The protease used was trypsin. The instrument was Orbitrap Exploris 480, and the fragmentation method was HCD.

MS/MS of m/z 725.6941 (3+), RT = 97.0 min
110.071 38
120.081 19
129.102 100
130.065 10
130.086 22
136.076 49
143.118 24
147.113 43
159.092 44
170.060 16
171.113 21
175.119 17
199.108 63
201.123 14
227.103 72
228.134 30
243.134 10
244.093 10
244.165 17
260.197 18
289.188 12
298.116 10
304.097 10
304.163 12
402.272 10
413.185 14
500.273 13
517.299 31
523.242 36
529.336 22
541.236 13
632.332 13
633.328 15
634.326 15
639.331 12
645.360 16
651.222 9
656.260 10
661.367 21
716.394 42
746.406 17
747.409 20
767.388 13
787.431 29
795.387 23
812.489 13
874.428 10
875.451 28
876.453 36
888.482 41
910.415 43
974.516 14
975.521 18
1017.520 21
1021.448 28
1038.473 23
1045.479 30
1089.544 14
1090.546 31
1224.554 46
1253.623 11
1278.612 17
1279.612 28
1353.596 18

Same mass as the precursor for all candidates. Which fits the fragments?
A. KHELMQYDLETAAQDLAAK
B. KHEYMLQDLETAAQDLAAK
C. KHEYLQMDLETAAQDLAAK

A, KHELMQYDLETAAQDLAAK.

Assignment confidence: very high
Matched peaks: 147.113 is y_1 | 289.188 is y_3 | 402.272 is y_4 | 517.299 is y_5 | 645.360 is y_6 | 716.394 is y_7 | 787.431 is y_8 | 888.482 is y_9 | 1017.520 is y_10 | 639.331 is b_5 | 767.388 is b_6 | 1045.479 is b_8 | 523.242 is b_8++ | 129.102 is y_1-H2O | 130.086 is y_1-NH3 | 201.123 is y_2-NH3 | 500.273 is y_5-NH3 | 110.071 is H immonium | 136.076 is Y immonium
Probable second peptide in the scan: VAGMDVELTVEER, 2+, precursor 724.35. Ions: 171.113 is b_2 | 175.119 is y_1 | 228.134 is b_3 | 304.163 is y_2 | 746.406 is y_6 | 875.451 is y_7 | 974.516 is y_8 | 1089.544 is y_9